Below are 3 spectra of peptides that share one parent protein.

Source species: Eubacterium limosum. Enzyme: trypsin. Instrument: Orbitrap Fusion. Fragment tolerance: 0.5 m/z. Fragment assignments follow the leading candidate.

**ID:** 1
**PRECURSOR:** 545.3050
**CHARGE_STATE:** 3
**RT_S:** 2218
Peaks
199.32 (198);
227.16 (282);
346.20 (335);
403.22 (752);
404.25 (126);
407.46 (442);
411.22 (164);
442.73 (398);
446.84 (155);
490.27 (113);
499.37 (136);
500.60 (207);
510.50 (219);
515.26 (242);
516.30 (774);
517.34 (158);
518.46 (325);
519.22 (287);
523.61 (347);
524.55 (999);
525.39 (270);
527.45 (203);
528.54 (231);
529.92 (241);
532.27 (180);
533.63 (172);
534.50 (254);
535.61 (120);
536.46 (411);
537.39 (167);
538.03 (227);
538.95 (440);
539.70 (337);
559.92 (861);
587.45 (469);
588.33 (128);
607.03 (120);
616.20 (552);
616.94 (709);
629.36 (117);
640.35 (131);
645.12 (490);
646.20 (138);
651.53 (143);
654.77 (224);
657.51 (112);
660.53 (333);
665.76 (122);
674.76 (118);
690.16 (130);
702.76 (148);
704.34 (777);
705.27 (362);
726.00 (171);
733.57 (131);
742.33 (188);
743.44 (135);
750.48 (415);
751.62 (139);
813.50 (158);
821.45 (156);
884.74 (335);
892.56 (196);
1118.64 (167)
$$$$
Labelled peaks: b(2) at 227.16, y(3) at 346.20, y(4) at 403.22, y(4) iso1 at 404.25, b(8)(2+) at 407.46, y(8)(2+) at 411.22, b(9)(2+) at 442.73, y(9)(2+) at 446.84, b(10)-18(2+) at 515.26, y(5) at 516.30, y(5) iso1 at 517.34, b(10)(2+) at 524.55, y(11)(2+) at 538.95, b(11)(2+) at 559.92, y(6) at 587.45, y(6) iso1 at 588.33, b(12)(2+) at 616.20, b(6) at 629.36, b(13)(2+) at 645.12, y(14)(2+) at 704.34, b(7) at 742.33, y(7) at 750.48, y(7) iso1 at 751.62, b(8) at 813.50, y(8) at 821.45, y(9) at 892.56, b(11) at 1118.64
Best match: LIEAMAIAAYAIGAQK
Probability correct: 0.99
Close rivals: none

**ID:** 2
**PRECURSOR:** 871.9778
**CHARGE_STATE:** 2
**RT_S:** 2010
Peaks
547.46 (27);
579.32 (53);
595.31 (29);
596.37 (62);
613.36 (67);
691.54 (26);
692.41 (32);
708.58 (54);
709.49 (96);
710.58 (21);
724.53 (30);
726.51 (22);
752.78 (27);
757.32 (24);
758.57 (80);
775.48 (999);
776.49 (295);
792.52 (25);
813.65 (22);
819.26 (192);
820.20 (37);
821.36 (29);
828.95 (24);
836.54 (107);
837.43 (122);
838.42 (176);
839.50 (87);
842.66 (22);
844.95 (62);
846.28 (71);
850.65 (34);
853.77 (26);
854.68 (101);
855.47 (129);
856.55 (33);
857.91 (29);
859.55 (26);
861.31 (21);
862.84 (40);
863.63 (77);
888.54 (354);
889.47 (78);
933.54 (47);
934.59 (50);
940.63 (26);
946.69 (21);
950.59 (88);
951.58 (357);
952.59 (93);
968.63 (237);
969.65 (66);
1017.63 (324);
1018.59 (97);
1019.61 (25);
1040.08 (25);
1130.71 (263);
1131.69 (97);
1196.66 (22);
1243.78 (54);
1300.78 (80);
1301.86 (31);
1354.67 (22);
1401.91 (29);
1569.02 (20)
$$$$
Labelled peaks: y(5) at 547.46, b(6)-18 at 595.31, b(6)-17 at 596.37, b(6) at 613.36, b(7)-18 at 708.58, b(7)-17 at 709.49, b(7)-17 iso1 at 710.58, b(7) at 726.51, y(14)(2+) at 758.57, y(7) at 775.48, y(7) iso1 at 776.49, b(8)-18 at 837.43, b(8)-17 at 838.42, b(8)-17 iso1 at 839.50, b(8) at 855.47, b(8) iso1 at 856.55, y(8) at 888.54, y(8) iso1 at 889.47, a(9) at 940.63, b(9)-18 at 950.59, b(9)-17 at 951.58, b(9)-17 iso1 at 952.59, b(9) at 968.63, b(9) iso1 at 969.65, y(9) at 1017.63, y(9) iso1 at 1018.59, y(10) at 1130.71, y(10) iso1 at 1131.69, b(11) at 1196.66, y(11) at 1243.78, y(12) at 1300.78, y(12) iso1 at 1301.86, b(13) at 1354.67, y(13) at 1401.91, b(15) at 1569.02
Best match: INNTGLLEIPMGTTLR
Probability correct: 0.99
Close rivals: none

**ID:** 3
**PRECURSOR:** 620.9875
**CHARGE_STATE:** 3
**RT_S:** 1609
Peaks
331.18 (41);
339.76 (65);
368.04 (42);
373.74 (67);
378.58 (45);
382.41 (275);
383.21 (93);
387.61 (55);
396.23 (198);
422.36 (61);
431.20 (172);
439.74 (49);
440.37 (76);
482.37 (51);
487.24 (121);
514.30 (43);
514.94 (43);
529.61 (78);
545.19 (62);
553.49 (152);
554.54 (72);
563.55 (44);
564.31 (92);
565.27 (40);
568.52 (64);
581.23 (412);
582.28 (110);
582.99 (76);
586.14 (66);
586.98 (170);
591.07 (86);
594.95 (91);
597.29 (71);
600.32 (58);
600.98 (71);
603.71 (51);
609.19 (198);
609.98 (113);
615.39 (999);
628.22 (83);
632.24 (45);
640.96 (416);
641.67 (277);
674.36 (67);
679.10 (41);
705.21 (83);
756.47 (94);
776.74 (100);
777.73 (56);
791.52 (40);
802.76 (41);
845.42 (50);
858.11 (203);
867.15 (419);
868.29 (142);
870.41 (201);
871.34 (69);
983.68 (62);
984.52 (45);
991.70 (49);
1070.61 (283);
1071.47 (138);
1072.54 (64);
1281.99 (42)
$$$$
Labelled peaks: b(6)(2+) at 339.76, b(7)(2+) at 396.23, b(8)-17(2+) or b(8)-18(2+) at 431.20, b(8)(2+) at 439.74, b(9)-18(2+) at 487.24, y(4) at 514.30, b(10)(2+) at 553.49, b(5)-17 at 564.31, b(5)-17 iso1 at 565.27, b(5) at 581.23, b(5) iso1 at 582.28, parent-18(3+) at 615.39, y(11)(2+) at 640.96, b(12)(2+) at 674.36, y(6) at 756.47, b(14)(2+) at 776.74, b(7) at 791.52, b(15)(2+) or y(15)-18(2+) at 858.11, y(15)(2+) at 867.15, y(7) at 870.41, y(7) iso1 at 871.34, y(8) at 983.68, y(8) iso1 at 984.52, b(9) at 991.70, y(9) at 1070.61, y(9) iso1 at 1071.47
Best match: KEGEHPLSINELGFYK
Probability correct: 0.99
Close rivals: none

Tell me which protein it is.
NADH dehydrogenase (B2M23_11930, A0AAC9QUJ7).

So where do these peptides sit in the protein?
KEGEHPLSINELGFYK (98-113), LIEAMAIAAYAIGAQK (218-233), INNTGLLEIPMGTTLR (362-377).

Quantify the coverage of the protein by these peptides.
48 of 599 residues; coverage 8%.